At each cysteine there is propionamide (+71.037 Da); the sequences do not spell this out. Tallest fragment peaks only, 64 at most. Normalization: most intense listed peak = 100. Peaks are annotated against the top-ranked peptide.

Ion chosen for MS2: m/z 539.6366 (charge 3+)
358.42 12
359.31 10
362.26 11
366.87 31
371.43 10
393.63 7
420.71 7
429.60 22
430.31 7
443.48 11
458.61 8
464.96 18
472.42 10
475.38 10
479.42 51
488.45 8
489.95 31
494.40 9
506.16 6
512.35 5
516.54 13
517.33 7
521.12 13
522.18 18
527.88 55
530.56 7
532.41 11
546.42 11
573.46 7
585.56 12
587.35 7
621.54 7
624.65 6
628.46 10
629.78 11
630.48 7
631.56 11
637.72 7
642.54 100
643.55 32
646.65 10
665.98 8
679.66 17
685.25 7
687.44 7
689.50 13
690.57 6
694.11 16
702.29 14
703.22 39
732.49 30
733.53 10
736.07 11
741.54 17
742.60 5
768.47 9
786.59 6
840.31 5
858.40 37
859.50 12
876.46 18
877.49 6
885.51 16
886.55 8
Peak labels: 472.42 is y4+, 585.56 is y5+ +I, 642.54 is y6+ +G, 741.54 is y7+ +V, 458.61 is y9++ +SS, 587.35 is b6+, 702.29 is b7+ +D, 876.46 is b9+ +SS, 573.46 is b12++ +VGI, 679.66 is b14++ +LV, 736.07 is b15++ +L, 479.42 is b10-H2O++, 643.55 is y6+ M+1, 742.60 is y7+ M+1, 877.49 is b9+ M+1
Candidate peptides:
1. IGDVMADSSVGILVLK (prob. 0.99)
Elemental formula: C71H125N17O23S | Theoretical neutral mass: 1615.8855 Da | Share of listed intensity explained: 33% | Bonds covered: 8 of 15 | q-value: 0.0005 | Precursor neutral mass: 1615.888 Da

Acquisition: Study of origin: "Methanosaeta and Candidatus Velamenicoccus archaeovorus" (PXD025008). Conditions of this sample: run type: fraction series; organism: Methanosaeta and Candidatus Velamenicoccus archaeovorus (enrichment culture); material: cells; medium: methanogenic medium with limonene as carbon source; fraction: gel slice 10. Protein digestion was performed with trypsin. Measured on LTQ Orbitrap Velos (CID). Fragments were measured at unit resolution, so match them within 0.5 m/z.